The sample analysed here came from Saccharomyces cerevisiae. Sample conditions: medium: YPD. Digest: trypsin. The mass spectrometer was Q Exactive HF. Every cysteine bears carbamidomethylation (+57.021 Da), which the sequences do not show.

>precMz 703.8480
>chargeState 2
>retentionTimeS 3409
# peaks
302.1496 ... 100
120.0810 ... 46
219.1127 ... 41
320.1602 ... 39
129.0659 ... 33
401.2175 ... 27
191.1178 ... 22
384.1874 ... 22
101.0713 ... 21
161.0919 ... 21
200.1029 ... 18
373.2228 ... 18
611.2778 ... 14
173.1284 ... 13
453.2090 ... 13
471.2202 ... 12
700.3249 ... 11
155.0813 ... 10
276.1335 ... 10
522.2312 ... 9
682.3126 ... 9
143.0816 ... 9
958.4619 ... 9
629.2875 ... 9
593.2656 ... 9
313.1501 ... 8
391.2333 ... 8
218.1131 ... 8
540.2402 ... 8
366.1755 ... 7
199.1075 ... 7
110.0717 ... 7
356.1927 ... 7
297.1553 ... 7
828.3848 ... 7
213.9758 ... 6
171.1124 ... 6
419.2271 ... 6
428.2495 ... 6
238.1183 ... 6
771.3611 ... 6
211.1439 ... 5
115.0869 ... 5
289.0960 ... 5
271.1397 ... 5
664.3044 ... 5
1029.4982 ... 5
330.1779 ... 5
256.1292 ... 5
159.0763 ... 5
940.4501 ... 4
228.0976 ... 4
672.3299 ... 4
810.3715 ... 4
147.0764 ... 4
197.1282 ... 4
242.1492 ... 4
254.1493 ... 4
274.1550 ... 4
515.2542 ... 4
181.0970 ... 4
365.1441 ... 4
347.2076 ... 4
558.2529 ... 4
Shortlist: {"FATVPTGGASSAAAGAA": 0.85, "other": 0.15}
Calculated monoisotopic mass: 1405.6838 Da
Error: -1.6 ppm
Matched intensity: 66%
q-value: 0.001
From protein: Large ribosomal subunit protein P2B (RPP2B, P02400)
Protein positions: 63-79
Peptide ends: one end was not made by the enzyme
Order not shown by the fragments: F1-A2, P5-A14
Fragment ions: 101.0713 internal GA-28, 120.0810 imm. F, 129.0659 internal GA, 143.0816 y(2)-18, 159.0763 internal TG, 161.0919 y(2), 171.1124 internal PT-28, 181.0970 internal PT-18, 191.1178 a(2), 197.1282 internal VP, 199.1075 internal PT, 200.1029 y(3)-18, 218.1131 y(3), 219.1127 b(2), 238.1183 internal PTG-18, 256.1292 internal PTG, 271.1397 y(4)-18, 302.1496 b(3)-18, 313.1501 internal PTGG, 320.1602 b(3), 384.1874 internal PTGGA, 391.2333 a(4), 401.2175 b(4)-18, 419.2271 b(4), 471.2202 internal PTGGAS, 958.4619 b(11)-18, 1029.4982 b(12)-18